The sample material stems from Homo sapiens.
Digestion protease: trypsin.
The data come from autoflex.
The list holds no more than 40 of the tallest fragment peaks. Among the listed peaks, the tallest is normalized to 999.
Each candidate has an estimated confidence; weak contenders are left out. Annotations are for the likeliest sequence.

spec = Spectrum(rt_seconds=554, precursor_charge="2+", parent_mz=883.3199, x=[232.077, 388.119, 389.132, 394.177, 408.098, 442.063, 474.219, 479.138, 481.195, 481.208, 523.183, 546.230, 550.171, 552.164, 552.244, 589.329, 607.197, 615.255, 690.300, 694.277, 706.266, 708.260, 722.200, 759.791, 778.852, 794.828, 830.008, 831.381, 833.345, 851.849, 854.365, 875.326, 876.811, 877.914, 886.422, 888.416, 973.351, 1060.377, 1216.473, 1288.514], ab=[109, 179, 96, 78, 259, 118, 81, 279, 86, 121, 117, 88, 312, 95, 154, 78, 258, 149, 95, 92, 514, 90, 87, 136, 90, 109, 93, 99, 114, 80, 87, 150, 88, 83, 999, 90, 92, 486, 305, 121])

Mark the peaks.
* 394.177 = y3
* 481.208 = y4
* 552.244 = y5
* 973.351 = y8
* 1060.377 = y9
* 1216.473 = y11
* 759.791 = y14(2+)
* 408.098 = b3
* 479.138 = b4
* 550.171 = b5
* 607.197 = b6
* 706.266 = b7
* 694.277 = y6-H2O

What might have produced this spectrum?
C(cam)SC(cam)AAGVSC(cam)TC(cam)ASSC(cam)K
Reliability: confident, 99%

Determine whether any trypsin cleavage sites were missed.
There are none.